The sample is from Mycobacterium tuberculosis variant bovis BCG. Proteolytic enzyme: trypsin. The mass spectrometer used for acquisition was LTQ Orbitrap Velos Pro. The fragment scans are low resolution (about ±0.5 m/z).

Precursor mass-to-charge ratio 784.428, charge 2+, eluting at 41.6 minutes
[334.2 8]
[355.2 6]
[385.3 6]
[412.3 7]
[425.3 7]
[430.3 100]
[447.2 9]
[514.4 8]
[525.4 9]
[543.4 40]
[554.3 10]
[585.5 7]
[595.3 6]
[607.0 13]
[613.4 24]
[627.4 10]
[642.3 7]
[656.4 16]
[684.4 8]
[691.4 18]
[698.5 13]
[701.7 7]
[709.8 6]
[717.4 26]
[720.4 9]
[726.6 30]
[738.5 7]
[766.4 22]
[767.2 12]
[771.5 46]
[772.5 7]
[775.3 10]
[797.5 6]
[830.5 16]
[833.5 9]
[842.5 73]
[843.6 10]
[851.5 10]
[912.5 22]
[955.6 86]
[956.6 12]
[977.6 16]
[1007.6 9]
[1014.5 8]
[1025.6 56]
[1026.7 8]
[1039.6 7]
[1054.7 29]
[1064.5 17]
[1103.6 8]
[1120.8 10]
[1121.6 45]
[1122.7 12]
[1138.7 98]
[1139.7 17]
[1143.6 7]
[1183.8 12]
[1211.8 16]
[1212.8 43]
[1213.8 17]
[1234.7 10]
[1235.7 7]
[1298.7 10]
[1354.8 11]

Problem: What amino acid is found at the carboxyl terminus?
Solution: K (lysine).

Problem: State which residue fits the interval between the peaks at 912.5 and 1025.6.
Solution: The separation is 113.1, consistent with leucine or isoleucine (L/I) at residue mass 113.1.

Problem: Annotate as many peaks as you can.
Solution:
430.3 → y4
543.4 → y5
656.4 → y6
771.5 → y7
842.5 → y8
955.6 → y9
1054.7 → y10
1183.8 → y11
1298.7 → y12
385.3 → b4
514.4 → b5
613.4 → b6
726.6 → b7
797.5 → b8
912.5 → b9
1025.6 → b10
1138.7 → b11
1235.7 → b12
412.3 → y4-H2O
525.4 → y5-H2O
595.3 → b6-H2O
1007.6 → b10-H2O
585.5 → a6
698.5 → a7
775.3 → p-H2O 2+
772.5 → y7 M+1
843.6 → y8 M+1
956.6 → y9 M+1
1026.7 → b10 M+1
1139.7 → b11 M+1

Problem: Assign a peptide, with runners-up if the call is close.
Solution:
* VGIDEVIADILPEGK (prob. 0.99)

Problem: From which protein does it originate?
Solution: Copper-exporting P-type ATPase (ctpA, P9WPU1), residues 604 to 618.

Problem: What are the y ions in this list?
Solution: y4, y5, y6, y7, y8, y9, y10, y11 and y12.

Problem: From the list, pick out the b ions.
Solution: b4, b5, b6, b7, b8, b9, b10, b11 and b12.

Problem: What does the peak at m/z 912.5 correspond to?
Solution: Peak at m/z 912.5, assigned b9: the first 9 residues (VGIDEVIAD), charge 1+.